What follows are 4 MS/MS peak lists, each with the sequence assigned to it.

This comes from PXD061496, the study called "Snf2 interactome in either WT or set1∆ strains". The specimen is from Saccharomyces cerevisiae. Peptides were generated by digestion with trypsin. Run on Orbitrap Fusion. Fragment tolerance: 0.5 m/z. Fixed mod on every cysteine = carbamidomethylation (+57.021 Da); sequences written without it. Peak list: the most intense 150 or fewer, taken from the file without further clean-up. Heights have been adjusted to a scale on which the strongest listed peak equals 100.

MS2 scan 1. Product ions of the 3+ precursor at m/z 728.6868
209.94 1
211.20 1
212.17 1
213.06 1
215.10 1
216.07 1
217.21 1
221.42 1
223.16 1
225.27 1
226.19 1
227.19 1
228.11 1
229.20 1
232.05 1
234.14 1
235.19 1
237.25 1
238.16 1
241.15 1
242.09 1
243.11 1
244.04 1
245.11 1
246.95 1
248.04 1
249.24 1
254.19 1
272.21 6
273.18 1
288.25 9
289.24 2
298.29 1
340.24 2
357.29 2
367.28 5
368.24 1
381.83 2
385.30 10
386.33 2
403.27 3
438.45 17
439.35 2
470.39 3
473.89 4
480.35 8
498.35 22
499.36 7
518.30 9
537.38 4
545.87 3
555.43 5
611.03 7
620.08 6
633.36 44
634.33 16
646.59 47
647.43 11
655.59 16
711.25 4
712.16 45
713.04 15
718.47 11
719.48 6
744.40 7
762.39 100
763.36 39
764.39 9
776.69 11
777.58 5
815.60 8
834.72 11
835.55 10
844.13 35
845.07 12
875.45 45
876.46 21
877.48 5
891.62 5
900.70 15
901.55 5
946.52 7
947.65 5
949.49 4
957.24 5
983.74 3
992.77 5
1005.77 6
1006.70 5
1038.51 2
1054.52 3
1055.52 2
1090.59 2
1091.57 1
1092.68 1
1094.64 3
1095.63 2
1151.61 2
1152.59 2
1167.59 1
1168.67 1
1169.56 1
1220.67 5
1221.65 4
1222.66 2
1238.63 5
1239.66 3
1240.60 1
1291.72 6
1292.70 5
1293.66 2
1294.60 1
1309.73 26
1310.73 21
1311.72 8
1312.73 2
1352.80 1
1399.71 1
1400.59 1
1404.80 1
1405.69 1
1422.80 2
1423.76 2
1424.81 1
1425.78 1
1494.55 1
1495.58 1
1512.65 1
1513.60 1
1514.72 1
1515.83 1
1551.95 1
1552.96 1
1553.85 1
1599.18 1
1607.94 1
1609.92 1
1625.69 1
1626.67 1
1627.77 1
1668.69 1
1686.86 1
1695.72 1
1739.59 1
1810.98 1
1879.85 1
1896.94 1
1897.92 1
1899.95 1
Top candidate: SLALLGYNFDGSAIEDDDIR 99%
Modifications: none; Chemical formula: C95H146N24O35; Matched intensity: 80%; Protein's organism: Saccharomyces cerevisiae; Order taken from the database: S1-L2, N8-D10
What each peak is: 272.21 b3 | 288.25 y2 | 367.28 b4-H2O | 368.24 b4-H2O M+1 | 381.83 y6^2+ | 385.30 b4 | 403.27 y3 | 438.45 y7^2+ | 470.39 a5 | 473.89 y8^2+ | 480.35 b5-H2O | 498.35 b5 | 499.36 b5 M+1 | 518.30 y4 | 545.87 y10^2+ | 555.43 b6 | 611.03 b12-H2O^2+ | 620.08 b12^2+ | 633.36 y5 | 634.33 y5 M+1 | 646.59 b13-H2O^2+ | 655.59 b13^2+ | 712.16 b14^2+ | 718.47 b7 | 719.48 b7 M+1 | 744.40 y6-H2O | 762.39 y6 | 763.36 y6 M+1 | 776.69 b15^2+ | 815.60 y14^2+ | 844.13 y15^2+ | 875.45 y7 | 876.46 y7 M+1 | 900.70 y16^2+ | 946.52 y8 | 947.65 y8 M+1 | 957.24 y17^2+ | 992.77 y18^2+ | 1005.77 b19^2+ | 1094.64 b10 | 1095.63 b10 M+1 | 1151.61 b11 | 1152.59 b11 M+1 | 1220.67 b12-H2O | 1238.63 b12 | 1239.66 b12 M+1 | 1291.72 b13-H2O | 1309.73 b13 | 1310.73 b13 M+1

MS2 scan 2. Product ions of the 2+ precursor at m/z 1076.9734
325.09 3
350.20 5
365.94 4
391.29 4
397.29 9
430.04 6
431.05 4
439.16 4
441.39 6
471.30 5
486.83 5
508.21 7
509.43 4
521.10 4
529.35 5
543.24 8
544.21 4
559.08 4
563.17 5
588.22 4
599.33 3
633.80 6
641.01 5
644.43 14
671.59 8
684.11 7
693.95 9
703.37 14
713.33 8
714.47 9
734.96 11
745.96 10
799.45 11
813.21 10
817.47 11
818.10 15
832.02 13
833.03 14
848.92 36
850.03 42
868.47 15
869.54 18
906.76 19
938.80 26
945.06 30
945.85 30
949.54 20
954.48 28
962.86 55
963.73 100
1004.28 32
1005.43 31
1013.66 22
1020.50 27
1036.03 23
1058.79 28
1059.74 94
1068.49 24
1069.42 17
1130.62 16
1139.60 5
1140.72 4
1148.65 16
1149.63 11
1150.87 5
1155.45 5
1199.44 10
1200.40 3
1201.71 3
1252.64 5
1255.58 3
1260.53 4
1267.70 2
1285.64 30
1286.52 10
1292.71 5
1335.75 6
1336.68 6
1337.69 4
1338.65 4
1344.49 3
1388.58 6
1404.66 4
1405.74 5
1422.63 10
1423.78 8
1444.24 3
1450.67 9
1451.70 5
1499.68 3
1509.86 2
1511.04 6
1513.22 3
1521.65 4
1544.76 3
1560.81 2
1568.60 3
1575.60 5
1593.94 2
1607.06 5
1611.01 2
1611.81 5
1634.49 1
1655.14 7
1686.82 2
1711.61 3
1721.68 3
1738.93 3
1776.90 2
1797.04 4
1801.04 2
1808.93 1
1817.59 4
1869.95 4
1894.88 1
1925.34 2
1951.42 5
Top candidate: NYHQTSHHGHHNSSTSGHK 99%
Modifications: none; Chemical formula: C88H125N35O30; Matched intensity: 26%; Protein's organism: Saccharomyces cerevisiae; Order taken from the database: N1-Y2, G9-H10, T15-G17
What each peak is: 397.29 b3-H2O | 529.35 y5 | 543.24 b4 | 599.33 y6-NH3 | 644.43 b5 | 703.37 y7 | 713.33 b6-H2O | 714.47 b6-NH3 | 799.45 y8-H2O | 817.47 y8 | 868.47 b7 | 938.80 y17^2+ | 954.48 y9 | 1004.28 b18^2+ | 1130.62 y11-H2O | 1148.65 y11 | 1149.63 y11 M+1 | 1199.44 b10 | 1200.40 b10 M+1 | 1267.70 y12-H2O | 1285.64 y12 | 1286.52 y12 M+1 | 1404.66 y13-H2O | 1405.74 y13-NH3 | 1422.63 y13 | 1423.78 y13 M+1 | 1450.67 b12 | 1451.70 b12 M+1 | 1738.93 y16 | 1869.95 b17

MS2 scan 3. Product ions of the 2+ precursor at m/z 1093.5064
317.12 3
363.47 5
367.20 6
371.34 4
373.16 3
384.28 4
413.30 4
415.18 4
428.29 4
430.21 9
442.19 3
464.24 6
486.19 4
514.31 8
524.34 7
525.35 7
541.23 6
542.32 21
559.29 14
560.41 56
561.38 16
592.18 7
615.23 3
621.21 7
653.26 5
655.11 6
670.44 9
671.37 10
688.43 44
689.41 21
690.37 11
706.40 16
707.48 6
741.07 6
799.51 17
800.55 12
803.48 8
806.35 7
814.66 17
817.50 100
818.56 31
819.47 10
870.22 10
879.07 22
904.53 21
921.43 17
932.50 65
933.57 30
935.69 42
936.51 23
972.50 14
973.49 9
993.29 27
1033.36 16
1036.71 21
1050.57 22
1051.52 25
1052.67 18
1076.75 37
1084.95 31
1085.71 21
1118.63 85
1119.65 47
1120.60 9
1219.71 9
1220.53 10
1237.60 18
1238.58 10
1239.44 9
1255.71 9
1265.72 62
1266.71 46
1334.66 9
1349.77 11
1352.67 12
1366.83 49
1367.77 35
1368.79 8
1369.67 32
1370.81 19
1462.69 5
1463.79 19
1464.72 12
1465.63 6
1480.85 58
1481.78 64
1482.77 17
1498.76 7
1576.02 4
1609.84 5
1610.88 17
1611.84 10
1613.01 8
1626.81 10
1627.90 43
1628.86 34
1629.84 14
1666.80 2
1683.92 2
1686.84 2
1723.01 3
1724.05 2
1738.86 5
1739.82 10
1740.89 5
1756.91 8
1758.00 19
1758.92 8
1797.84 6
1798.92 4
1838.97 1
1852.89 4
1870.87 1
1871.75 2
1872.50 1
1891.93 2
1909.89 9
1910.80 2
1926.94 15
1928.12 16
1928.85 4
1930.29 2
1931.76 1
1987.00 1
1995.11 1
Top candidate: NSDLEFNTFWDEKGNEIK 99%
Modifications: none; Chemical formula: C97H140N24O34; Matched intensity: 74%; Protein's organism: Saccharomyces cerevisiae; Order taken from the database: I17-K18
What each peak is: 317.12 b3 | 371.34 y3-H2O | 413.30 b4-NH3 | 430.21 b4 | 541.23 b5-H2O | 542.32 b5-NH3 | 559.29 b5 | 560.41 y5 | 561.38 y5 M+1 | 670.44 y6-H2O | 671.37 y6-NH3 | 688.43 y6 or b6-H2O | 706.40 b6 | 707.48 b6 M+1 | 741.07 y12^2+ | 799.51 y7-H2O | 803.48 b7-NH3 | 814.66 y13^2+ | 817.50 y7 | 818.56 y7 M+1 | 879.07 y14^2+ | 904.53 b8-NH3 | 921.43 b8 | 932.50 y8 | 933.57 y8 M+1 | 935.69 y15^2+ | 993.29 y16^2+ | 1036.71 y17^2+ | 1050.57 b9-H2O | 1051.52 b9-NH3 | 1052.67 b9-NH3 M+1 | 1084.95 precursor-H2O^2+ | 1118.63 y9 | 1119.65 y9 M+1 | 1237.60 b10-NH3 | 1238.58 b10-NH3 M+1 | 1265.72 y10 | 1266.71 y10 M+1 | 1349.77 y11-NH3 | 1352.67 b11-NH3 | 1366.83 y11 | 1367.77 y11 M+1 | 1369.67 b11 | 1370.81 b11 M+1 | 1462.69 y12-H2O | 1463.79 y12-NH3 | 1464.72 y12-NH3 M+1 | 1480.85 y12 | 1498.76 b12 | 1610.88 y13-NH3 | 1611.84 y13-NH3 M+1 | 1626.81 b13 | 1627.90 y13 | 1628.86 y13 M+1 | 1666.80 b14-NH3 | 1683.92 b14 | 1738.86 y14-H2O | 1739.82 y14-NH3 | 1740.89 y14-NH3 M+1 | 1756.91 y14 | 1797.84 b15 | 1798.92 b15 M+1 | 1852.89 y15-NH3 | 1909.89 b16-NH3 | 1910.80 b16-NH3 M+1 | 1926.94 b16 | 1928.12 b16 M+1

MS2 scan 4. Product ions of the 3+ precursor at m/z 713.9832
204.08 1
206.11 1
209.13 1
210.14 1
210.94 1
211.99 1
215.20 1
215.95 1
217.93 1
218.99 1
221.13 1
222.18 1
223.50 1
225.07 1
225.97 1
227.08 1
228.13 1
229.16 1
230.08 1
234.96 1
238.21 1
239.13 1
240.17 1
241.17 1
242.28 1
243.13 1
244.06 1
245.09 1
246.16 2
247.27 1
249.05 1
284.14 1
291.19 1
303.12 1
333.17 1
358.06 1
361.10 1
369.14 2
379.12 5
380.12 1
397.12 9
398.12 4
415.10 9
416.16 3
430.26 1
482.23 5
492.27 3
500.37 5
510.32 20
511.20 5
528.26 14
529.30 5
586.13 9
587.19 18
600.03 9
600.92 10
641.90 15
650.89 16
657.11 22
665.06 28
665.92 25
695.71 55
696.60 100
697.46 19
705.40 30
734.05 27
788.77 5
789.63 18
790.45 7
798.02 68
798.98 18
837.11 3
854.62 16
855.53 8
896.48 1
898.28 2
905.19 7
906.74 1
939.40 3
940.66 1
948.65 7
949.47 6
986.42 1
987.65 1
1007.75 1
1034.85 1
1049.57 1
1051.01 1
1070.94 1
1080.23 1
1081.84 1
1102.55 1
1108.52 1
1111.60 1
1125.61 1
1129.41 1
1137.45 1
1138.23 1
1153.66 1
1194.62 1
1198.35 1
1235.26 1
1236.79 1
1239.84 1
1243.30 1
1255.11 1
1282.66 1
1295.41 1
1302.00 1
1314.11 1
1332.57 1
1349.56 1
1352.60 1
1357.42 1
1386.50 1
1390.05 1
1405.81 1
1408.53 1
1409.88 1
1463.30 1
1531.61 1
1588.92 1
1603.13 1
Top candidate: EDSTIQDSNGDVKNM(+15.99)EDVK 90%
Modifications: oxidation on M15; Chemical formula: C84H138N24O39S; Matched intensity: 32%; Protein's organism: Saccharomyces cerevisiae; Order taken from the database: E1-D2, D7-K13, N14-K19
What each peak is: 415.10 b4-H2O | 416.16 b4-H2O M+1 | 528.26 b5-H2O | 529.30 b5-H2O M+1 | 695.71 b13^2+ | 734.05 y13^2+ | 788.77 y14-H2O^2+ | 798.02 y14^2+ | 854.62 y15^2+ | 905.19 y16^2+ | 948.65 y17^2+